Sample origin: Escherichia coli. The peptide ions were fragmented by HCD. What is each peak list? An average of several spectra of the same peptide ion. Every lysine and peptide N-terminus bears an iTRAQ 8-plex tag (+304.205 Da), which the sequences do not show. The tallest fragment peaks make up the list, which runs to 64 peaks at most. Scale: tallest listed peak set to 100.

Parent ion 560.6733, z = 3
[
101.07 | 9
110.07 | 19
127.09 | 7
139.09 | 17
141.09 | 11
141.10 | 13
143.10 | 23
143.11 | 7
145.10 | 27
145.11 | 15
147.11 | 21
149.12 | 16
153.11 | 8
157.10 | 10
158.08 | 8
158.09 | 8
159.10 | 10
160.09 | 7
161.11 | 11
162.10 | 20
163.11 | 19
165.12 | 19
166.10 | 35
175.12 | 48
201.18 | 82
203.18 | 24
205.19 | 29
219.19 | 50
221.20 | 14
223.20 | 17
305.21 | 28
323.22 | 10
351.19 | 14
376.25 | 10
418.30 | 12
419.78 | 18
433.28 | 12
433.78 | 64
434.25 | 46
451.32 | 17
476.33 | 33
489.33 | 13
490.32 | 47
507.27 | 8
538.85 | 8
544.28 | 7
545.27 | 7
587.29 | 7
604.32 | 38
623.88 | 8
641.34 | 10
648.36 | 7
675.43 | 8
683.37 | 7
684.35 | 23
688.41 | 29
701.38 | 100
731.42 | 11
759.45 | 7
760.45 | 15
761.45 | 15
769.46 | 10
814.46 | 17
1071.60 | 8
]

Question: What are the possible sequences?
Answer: EKLPPGFQR (firm, 99%)

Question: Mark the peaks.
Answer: 101.07 [imm(Q)], 158.09 [y1-NH3+], 175.12 [y1+], 305.21 [cleaved tag], 351.19 [y6++], 433.78 [b2++], 434.25 [b1+], 490.32 [b3++], 507.27 [y4+], 538.85 [b4++], 587.29 [y5-NH3+], 604.32 [y5+], 623.88 [y8++], 684.35 [y6-NH3+], 701.38 [y6+], 814.46 [y7+]

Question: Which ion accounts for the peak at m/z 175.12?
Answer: m/z 175.12 is identified as y1+, representing the last residue (R), charge 1+.

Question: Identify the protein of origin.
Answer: Acetyl-coenzyme A carboxylase carboxyl transferase subunit beta (accD, P0A9Q5), residues 239 to 247.